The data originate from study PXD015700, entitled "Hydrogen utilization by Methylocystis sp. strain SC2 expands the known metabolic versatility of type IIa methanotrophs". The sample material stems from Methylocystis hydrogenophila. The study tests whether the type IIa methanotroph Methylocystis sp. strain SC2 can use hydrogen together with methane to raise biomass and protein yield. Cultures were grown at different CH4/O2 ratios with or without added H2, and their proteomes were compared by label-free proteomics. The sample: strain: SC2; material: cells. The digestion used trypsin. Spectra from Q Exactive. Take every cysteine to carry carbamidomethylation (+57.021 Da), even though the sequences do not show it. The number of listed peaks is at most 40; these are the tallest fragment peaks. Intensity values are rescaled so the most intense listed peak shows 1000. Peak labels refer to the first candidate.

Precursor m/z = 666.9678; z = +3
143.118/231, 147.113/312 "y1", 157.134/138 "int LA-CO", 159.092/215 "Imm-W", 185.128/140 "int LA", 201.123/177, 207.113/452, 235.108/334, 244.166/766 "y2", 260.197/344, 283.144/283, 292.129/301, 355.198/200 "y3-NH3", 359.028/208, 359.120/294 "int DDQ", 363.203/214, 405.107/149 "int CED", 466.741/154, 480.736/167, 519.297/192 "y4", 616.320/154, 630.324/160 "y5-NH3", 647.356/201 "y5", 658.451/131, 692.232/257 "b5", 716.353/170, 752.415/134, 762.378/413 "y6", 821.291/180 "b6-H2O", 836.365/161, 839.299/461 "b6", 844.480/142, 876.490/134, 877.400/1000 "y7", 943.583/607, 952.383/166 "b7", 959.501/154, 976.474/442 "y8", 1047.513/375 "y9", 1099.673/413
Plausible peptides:
1. WTCEDFLAVDDQFQPK (0.99)
Calculated mass: 1997.8829 Da
Error: -0.7 ppm
Share of listed intensity explained: 54%
Backbone bonds with an ion: 10 of 15
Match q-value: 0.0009
From protein: Probable acid stress chaperone HdeA (hdeA, A0ABX6EJ50)
Residues whose order the peaks leave open: W1-D5, F13-Q14
Likely co-fragmented peptide: YAGVGDIIVVSIK/2 at m/z 667.39, with b2 235.108, y2 260.197, b3 292.129, y6 658.451, y9 943.583, y11 1099.673